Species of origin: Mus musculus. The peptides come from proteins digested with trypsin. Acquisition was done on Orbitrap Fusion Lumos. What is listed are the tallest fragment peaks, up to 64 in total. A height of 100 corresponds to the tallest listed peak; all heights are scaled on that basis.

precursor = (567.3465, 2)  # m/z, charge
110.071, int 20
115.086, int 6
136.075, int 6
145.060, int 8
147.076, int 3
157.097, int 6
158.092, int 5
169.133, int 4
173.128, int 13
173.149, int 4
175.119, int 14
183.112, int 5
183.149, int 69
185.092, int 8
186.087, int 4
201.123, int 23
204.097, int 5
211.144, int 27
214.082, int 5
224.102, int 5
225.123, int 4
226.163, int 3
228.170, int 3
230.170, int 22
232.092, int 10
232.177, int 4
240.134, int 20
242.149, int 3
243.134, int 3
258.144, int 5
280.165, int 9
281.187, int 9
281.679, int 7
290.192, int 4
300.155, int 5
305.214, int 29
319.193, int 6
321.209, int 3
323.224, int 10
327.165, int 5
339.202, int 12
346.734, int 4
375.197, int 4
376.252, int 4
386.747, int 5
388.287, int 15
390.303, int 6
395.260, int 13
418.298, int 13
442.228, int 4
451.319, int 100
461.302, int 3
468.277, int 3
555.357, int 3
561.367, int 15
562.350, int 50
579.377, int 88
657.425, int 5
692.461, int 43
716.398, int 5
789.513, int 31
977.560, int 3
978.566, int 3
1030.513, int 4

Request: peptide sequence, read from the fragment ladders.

The precursor, m/z 567.3465 with charge state 2+, has neutral mass 1132.678 Da.

With water plus a proton (19.018) as the starting point, the y ladder from the C-terminus reads:
y1 451.319: +432.301 = K(+304.21)
y2 579.377: +128.058 = Q
y3 692.461: +113.084 = L/I
y4 789.513: +97.052 = P
From the last y ion to the whole peptide (MH+): 344.17 = residues left unassigned

b series (read from the N-terminus; start 1.007, a proton):
b2 201.123: +200.116 = a mass that would fit L/I + S, or T + V
b3 258.144: +57.021 = G
b5 442.228: +184.084 = a mass that would fit P + S
How far from the last b ion to MH+ minus water? 673.45 = residues left unassigned

Across the two ladders, b 258.144 to the complement of y 789.513: 87.04 = S

These singly charged ions give only part of the sequence: <200.116>GSPLQK[+304.2071]. Any L could be I.

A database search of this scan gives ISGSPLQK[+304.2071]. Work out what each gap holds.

IS accounts for the 200.116 gap (calc. 200.116).
Peptide mass: 1132.678 Da (calculated).

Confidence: confident
Matched peaks: {"y1 +K[+304.2071]": 451.319, "y2 +Q": 579.377, "y3 +L": 692.461, "y4 +P": 789.513, "y4²⁺": 395.260, "b2 +IS": 201.123, "b3 +G": 258.144, "b5 +SP": 442.228, "y2-H2O": 561.367, "y2-NH3": 562.350, "y4-NH3²⁺": 386.747, "b2-H2O": 183.112, "b3-H2O": 240.134, "b4-H2O": 327.165, "a2": 173.128, "SG internal": 145.060, "SP-CO internal": 157.097, "PL-CO internal": 183.149, "SP internal": 185.092, "PL internal": 211.144, "SGS-H2O internal": 214.082, "SGS internal": 232.092, "LQ internal": 242.149, "PLQ internal": 339.202, "cleaved tag": 305.214}